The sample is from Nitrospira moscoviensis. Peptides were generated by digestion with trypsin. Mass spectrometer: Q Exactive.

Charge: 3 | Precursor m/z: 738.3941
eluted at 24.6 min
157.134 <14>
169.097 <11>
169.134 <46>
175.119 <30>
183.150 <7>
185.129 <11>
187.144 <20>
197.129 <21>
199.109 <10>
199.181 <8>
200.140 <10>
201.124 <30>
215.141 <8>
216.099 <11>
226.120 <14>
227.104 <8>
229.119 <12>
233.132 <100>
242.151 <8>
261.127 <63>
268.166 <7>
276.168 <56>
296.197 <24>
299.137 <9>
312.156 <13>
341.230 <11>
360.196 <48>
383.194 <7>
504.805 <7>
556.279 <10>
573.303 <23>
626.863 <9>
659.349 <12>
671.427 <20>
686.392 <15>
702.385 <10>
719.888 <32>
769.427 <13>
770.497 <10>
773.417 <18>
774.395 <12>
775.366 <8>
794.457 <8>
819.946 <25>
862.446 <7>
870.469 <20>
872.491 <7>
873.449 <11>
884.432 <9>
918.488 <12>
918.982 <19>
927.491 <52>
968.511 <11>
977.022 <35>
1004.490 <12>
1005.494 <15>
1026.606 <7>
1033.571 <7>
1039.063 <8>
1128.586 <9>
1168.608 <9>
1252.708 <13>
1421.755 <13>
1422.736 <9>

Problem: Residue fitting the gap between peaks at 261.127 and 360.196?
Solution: The interval measures 99.069 and matches valine (V), residue mass 99.068.

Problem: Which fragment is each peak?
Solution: 175.119 (y1) | 276.168 (y2) | 573.303 (y5) | 686.392 (y6) | 1128.586 (y10) | 719.888 (y13++) | 769.427 (y14++) | 819.946 (y15++) | 870.469 (y16++) | 927.491 (y17++) | 977.022 (y18++) | 1033.571 (y19++) | 261.127 (b2) | 360.196 (b3) | 556.279 (y5-NH3) | 1421.755 (y13-NH3) | 918.488 (y17-H2O++) | 918.982 (y17-NH3++) | 968.511 (y18-NH3++) | 197.129 (b2-CH4SO) | 296.197 (b3-CH4SO) | 233.132 (a2) | 169.097 (internal PA) | 201.124 (internal TV) | 216.099 (internal NT)

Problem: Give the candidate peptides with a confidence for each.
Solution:
- M[+15.9949]LVNTTVPGRAEIEIPAETR, probability 99%

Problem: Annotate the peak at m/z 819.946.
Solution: The peak at m/z 819.946 is assigned to y15++, which represents the last 15 residues (TVPGRAEIEIPAETR), charge 2+.

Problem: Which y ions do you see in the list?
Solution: y1, y2, y5, y6, y10, y13, y14, y15, y16, y17, y18 and y19.